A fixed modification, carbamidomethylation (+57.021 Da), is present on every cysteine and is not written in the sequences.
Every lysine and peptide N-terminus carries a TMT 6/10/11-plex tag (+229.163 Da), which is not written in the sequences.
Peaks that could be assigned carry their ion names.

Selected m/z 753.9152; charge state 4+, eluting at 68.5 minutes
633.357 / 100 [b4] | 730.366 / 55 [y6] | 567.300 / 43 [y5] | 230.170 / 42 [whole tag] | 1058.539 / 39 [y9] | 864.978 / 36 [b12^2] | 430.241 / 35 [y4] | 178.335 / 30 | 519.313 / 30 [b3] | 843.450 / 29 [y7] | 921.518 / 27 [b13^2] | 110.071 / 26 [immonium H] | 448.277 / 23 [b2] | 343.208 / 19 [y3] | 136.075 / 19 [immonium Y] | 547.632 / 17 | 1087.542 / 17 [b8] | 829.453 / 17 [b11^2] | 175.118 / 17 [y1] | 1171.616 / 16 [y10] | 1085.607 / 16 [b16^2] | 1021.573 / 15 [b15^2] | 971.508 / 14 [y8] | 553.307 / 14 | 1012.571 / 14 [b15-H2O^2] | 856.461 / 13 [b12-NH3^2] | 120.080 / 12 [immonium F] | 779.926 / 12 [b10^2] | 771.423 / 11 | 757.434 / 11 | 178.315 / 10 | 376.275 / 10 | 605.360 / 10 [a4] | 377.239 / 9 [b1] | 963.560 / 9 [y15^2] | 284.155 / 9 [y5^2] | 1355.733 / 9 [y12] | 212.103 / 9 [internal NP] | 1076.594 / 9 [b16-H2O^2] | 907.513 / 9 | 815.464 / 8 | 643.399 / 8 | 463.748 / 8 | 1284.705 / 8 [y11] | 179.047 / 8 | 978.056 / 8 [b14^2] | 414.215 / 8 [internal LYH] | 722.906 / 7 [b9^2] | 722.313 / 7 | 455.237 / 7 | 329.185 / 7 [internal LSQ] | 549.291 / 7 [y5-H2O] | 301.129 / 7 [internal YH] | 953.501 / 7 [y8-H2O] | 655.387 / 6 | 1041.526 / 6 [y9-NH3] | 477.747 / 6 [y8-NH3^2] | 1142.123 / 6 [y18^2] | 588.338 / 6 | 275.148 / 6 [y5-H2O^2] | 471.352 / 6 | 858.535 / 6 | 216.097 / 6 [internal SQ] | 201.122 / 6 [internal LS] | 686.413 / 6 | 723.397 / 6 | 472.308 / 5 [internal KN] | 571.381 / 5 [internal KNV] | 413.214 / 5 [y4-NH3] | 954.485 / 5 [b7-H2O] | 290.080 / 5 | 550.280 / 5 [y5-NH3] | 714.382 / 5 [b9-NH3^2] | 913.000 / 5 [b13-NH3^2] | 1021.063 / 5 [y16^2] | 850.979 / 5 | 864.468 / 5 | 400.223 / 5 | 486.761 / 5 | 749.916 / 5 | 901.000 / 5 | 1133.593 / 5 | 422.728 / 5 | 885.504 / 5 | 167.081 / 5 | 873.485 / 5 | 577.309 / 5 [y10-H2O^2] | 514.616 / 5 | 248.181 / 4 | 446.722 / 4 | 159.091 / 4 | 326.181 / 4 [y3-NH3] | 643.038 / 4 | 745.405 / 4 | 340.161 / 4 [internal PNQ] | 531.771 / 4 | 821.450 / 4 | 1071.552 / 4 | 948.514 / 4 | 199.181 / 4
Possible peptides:
1. FAANPNQN[Deamidated]KNVALLSQLYHSPAR 0.85
2. FAANPN[Deamidated]QNKNVALLSQLYHSPAR 0.05
3. FAANPNQ[Deamidated]NKNVALLSQLYHSPAR 0.05
Positional isomers that this scan does not fully resolve.
Mods: deamidation on N8
Chemical formula: C129[13C]8H216N36[15N]2O38
Precursor mass error: -1.0 ppm
Matched intensity: 75%
Cleavages seen: 20 of 22
Protein match: ELAV-like protein 1 (ELAVL1, Q15717)
Organism: Homo sapiens
Residues whose order the peaks leave open: N6-Q7, P21-A22

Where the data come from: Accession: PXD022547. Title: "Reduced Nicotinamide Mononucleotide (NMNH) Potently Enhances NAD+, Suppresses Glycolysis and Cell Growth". The sample was taken from Homo sapiens. Sample details: material: cultured cells. The peptides result from digestion with trypsin. MS2 spectra: HCD, acquired on Orbitrap Fusion Lumos.